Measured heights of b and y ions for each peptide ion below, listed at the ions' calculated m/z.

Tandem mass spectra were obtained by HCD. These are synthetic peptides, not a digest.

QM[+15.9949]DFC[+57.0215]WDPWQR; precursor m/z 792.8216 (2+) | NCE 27
1309.542|160 = y_9
1194.515|80 = y_8
1047.447|270 = y_7
999.333|40 = b_7
887.416|230 = y_6
884.307|10 = b_6
701.337|230 = y_5
698.227|10 = b_5
586.310|1000 = y_4
538.197|90 = b_4
524.227|30 = y_7++
489.257|30 = y_3
391.128|20 = b_3
303.178|50 = y_2
276.101|60 = b_2
175.119|90 = y_1

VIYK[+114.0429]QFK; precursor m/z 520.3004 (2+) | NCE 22
940.525|70 = y_6
893.488|50 = b_6
827.441|1000 = y_5
746.420|30 = b_5
664.378|120 = y_4
618.361|30 = b_4
470.766|120 = y_6++
422.240|40 = y_3
414.224|240 = y_5++
376.223|30 = b_3
294.181|30 = y_2
213.160|350 = b_2
147.113|70 = y_1

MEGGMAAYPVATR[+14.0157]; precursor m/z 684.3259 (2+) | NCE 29
1236.604|90 = y_12
1107.562|780 = y_11
1050.540|150 = y_10
993.519|230 = y_9
862.478|1000 = y_8
811.311|30 = b_8
791.441|830 = y_7
720.404|720 = y_6
648.248|80 = b_7
577.211|30 = b_6
557.341|930 = y_5
506.174|30 = b_5
375.133|160 = b_4
361.219|30 = y_3
318.112|100 = b_3
261.090|250 = b_2
189.135|90 = y_1

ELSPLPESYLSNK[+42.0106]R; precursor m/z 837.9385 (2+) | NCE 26
1432.743|50 = y_12
1345.711|170 = y_11
1248.658|40 = y_10
1135.574|1000 = y_9
1129.578|10 = b_10
1038.521|40 = y_8
909.479|120 = y_7
822.447|60 = y_6
716.875|290 = y_12++
673.359|410 = y_11++
659.383|70 = y_5
624.833|50 = y_10++
568.291|580 = y_9++
546.299|100 = y_4
540.303|80 = b_5
459.267|30 = y_3
427.219|40 = b_4
345.224|20 = y_2
330.166|50 = b_3
243.134|50 = b_2
175.119|20 = y_1

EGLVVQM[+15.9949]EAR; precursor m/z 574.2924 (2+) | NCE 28
961.514|20 = y_8
848.429|330 = y_7
749.361|1000 = y_6
650.293|800 = y_5
522.234|260 = y_4
509.771|20 = y_9++
498.292|50 = b_5
481.260|70 = y_8++
424.718|160 = y_7++
399.224|240 = b_4
375.184|250 = y_6++
325.650|80 = y_5++
300.155|660 = b_3
246.156|110 = y_2
187.071|330 = b_2
175.119|80 = y_1

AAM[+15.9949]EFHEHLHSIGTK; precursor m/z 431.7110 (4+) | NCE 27
892.500|40 = y_8
755.441|50 = y_7
717.860|270 = y_12++
653.339|250 = y_11++
642.357|220 = y_6
579.804|270 = y_10++
551.600|950 = y_14+++
527.921|1000 = y_13+++
511.275|110 = y_9++
505.298|200 = y_5
478.909|160 = y_12+++
446.754|160 = y_8++
435.895|110 = y_11+++
418.266|70 = y_4
386.872|40 = y_10+++
378.224|90 = y_7++
321.682|130 = y_6++
305.182|150 = y_3
290.117|30 = b_3
147.113|170 = y_1
143.081|310 = b_2

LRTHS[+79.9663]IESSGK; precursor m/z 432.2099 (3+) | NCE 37
620.325|200 = y_6
508.299|570 = b_4
507.241|830 = y_5
459.216|110 = b_7++
378.198|1000 = y_4
371.240|200 = b_3
338.152|190 = b_5++
291.166|660 = y_3
270.192|300 = b_2
254.653|410 = b_4++
204.134|900 = y_2
186.124|320 = b_3++
147.113|670 = y_1

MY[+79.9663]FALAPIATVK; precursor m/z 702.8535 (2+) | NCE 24
1273.659|100 = y_11
1058.478|30 = b_9
1030.630|640 = y_10
987.441|30 = b_8
883.561|340 = y_9
812.524|480 = y_8
777.304|360 = b_6
706.267|430 = b_5
699.440|1000 = y_7
628.403|890 = y_6
593.183|540 = b_4
522.146|380 = b_3
515.818|10 = y_10++
418.266|60 = y_4
375.077|720 = b_2
347.229|70 = y_3
246.181|40 = y_2
147.113|50 = y_1

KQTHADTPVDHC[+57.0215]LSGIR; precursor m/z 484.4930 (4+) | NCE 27
957.457|53 = y_8
842.430|53 = y_7
720.849|158 = y_13++
705.371|421 = y_6
685.330|316 = y_12++
627.817|368 = y_11++
615.797|53 = b_11++
602.957|316 = y_16+++
577.293|1000 = y_10++
560.270|105 = y_15+++
547.267|158 = b_10++
545.341|421 = y_5
528.766|53 = y_9++
526.588|105 = y_14+++
495.267|211 = b_4
479.232|105 = y_8++
464.210|211 = b_12+++
432.257|421 = y_4
421.719|316 = y_7++
410.867|211 = b_11+++
391.693|211 = b_7++
353.189|158 = y_6++
345.224|53 = y_3
341.169|316 = b_6++
283.656|105 = b_5++
248.137|211 = b_4++
175.119|211 = y_1

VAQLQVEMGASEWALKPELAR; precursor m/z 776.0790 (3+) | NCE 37
1687.847|60 = y_15
1558.805|190 = y_14
1427.764|200 = y_13
1370.743|50 = y_12
1299.706|210 = y_11
1212.674|180 = y_10
1083.631|290 = y_9
897.552|380 = y_8
893.961|50 = y_16++
844.427|60 = y_15++
826.515|290 = y_7
779.906|200 = y_14++
713.430|450 = y_6
650.356|100 = y_11++
639.382|50 = b_6
585.336|1000 = y_5
542.319|90 = y_9++
540.314|50 = b_5
412.255|90 = b_4
359.240|90 = y_3
357.219|120 = y_6++
299.171|530 = b_3
175.119|300 = y_1
171.113|390 = b_2

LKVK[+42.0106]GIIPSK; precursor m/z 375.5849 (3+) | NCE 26
794.550|20 = b_7
784.493|30 = y_7
681.466|610 = b_6
614.387|100 = y_6
568.382|220 = b_5
511.360|60 = b_4
506.332|220 = y_9++
444.282|220 = y_4
442.284|20 = y_8++
392.750|20 = y_7++
341.255|10 = b_3
331.198|1000 = y_3
284.694|20 = b_5++
256.184|20 = b_4++
242.186|90 = b_2
234.145|270 = y_2
222.644|30 = y_4++
166.102|120 = y_3++
147.113|140 = y_1

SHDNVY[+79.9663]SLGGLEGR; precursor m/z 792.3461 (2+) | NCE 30
1359.594|730 = y_12
1352.552|30 = b_12
1244.567|450 = y_11
1223.509|30 = b_11
1130.524|260 = y_10
1110.425|30 = b_10
1053.404|30 = b_9
1031.456|700 = y_9
996.382|70 = b_8
883.298|50 = b_7
796.266|140 = b_6
788.426|380 = y_8
748.830|350 = y_13++
701.394|150 = y_7
588.310|390 = y_6
553.237|280 = b_5
531.289|100 = y_5
474.267|60 = y_4
454.168|240 = b_4
361.183|110 = y_3
340.125|390 = b_3
232.140|290 = y_2
225.098|1000 = b_2
175.119|80 = y_1